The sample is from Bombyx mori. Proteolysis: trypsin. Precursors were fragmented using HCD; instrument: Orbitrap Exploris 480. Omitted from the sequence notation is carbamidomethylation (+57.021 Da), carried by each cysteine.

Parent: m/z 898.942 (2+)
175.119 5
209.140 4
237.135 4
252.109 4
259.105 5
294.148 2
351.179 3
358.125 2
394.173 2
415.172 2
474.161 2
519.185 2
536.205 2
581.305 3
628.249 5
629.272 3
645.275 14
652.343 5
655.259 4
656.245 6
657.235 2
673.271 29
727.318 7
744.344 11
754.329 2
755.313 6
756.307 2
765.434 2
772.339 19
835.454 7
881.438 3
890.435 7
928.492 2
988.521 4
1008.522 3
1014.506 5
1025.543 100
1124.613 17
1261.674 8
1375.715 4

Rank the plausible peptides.
SGNYNHVPYIAGFTTR (confidence 99%)

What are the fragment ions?
y1	175.119
HV-CO internal	209.140
HV internal	237.135
NH internal	252.109
b3	259.105
NHV internal	351.179
YNH internal	415.172
b5-NH3	519.185
y5	581.305
a6	645.275
y6	652.343
b6-H2O	655.259
b6-NH3	656.245
b6	673.271
a7	744.344
b7-H2O	754.329
b7-NH3	755.313
y7	765.434
b7	772.339
p-NH3(2+)	890.435
y8	928.492
y9-NH3	1008.522
y9	1025.543
y10	1124.613
y11	1261.674
y12	1375.715